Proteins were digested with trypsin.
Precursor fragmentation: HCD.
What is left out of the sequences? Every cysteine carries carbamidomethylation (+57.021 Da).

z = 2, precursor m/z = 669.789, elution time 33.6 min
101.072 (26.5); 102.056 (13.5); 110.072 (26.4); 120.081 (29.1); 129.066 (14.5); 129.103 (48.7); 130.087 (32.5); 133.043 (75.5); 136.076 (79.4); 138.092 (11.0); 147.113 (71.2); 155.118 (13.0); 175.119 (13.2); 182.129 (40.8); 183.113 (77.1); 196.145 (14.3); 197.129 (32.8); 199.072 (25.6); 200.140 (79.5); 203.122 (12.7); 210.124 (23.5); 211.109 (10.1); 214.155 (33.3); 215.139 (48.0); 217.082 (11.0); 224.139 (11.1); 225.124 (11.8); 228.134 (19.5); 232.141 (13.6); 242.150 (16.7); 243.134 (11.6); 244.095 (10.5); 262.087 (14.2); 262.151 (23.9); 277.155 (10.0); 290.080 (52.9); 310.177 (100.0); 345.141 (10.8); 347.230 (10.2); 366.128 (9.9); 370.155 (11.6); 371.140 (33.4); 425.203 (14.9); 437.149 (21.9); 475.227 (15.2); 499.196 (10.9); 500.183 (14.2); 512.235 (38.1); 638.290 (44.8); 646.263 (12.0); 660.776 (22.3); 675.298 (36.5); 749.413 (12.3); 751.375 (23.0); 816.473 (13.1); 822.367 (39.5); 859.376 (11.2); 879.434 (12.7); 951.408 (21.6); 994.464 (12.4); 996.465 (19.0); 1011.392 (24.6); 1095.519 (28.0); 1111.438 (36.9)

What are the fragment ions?
147.113 is y1, 310.177 is y2, 425.203 is y3, 512.235 is y4, 675.298 is y5, 822.367 is y6, 951.408 is y7, 1111.438 is y8, 228.134 is b2, 129.103 is y1-H2O, 130.087 is y1-NH3, 210.124 is b2-H2O, 211.109 is b2-NH3, 370.155 is b3-H2O, 371.140 is b3-NH3, 499.196 is b4-H2O, 500.183 is b4-NH3, 646.263 is b5-H2O, 1011.392 is b8-H2O, 101.072 is a1, 200.140 is a2, 660.776 is prec-H2O 2+, 262.087 is internal-CE-CO, 290.080 is internal-CE, 366.128 is internal-YSD, 437.149 is internal-CEF, 102.056 is imm E, 120.081 is imm F, 133.043 is imm C(cam), 136.076 is imm Y

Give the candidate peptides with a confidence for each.
QVCEFYSDYK, probability 99%

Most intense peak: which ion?
The signal at m/z 310.177 corresponds to y2, namely the last 2 residues (YK), charge 1+.

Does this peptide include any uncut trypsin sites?
Count: 0.

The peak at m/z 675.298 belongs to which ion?
The peak at m/z 675.298 comes from y5, that is, the last 5 residues (YSDYK), charge 1+.

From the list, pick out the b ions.
b2.